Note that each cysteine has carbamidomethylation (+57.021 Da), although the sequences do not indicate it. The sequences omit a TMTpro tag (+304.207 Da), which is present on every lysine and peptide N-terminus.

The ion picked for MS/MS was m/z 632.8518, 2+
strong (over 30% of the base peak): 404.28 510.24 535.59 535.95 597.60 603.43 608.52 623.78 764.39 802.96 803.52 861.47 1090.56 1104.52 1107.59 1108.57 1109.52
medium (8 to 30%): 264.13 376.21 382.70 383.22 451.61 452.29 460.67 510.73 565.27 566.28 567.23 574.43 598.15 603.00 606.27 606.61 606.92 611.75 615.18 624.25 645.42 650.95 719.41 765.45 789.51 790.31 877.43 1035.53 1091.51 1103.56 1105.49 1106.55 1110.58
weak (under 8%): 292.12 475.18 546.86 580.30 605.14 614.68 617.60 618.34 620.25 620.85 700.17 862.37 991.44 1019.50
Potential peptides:
1. VAVASGWDR (prob. 99%)
Modified residues: only the fixed ones | Elemental formula: C50[13C]7H90N14[15N]2O16 | Mass error: -0.5 ppm | Share of listed intensity explained: 20% | Bonds covered: 6 of 8 | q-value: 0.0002 | Protein: Protein kinase domain-containing protein (KY5_4863, A0A291QDU4) | Residues: 754-762 | Organism: Streptomyces formicae | Residues whose order the peaks leave open: S5-G6, W7-D8
Fragment annotation:
  376.21 a(1)+
  404.28 b(1)+
  475.18 b(2)+
  574.43 b(3)+
  620.25 y(5)+
  623.78 precursor-H2O++
  645.42 b(4)+
  789.51 b(6)+
  790.31 y(7)+
  861.47 y(8)+
  862.37 y(8)+ isotope
  1090.56 b(8)+
  1091.51 b(8)+ isotope

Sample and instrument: Organism(s): Streptomyces formicae. Sample conditions: material: whole-cell biomass; medium: SFM agar; time: 5 days growth. Proteins were subjected to digestion with trypsin. For these measurements the instrument was Orbitrap Eclipse and fragmentation was done by CID. Fragment tolerance: 0.5 m/z.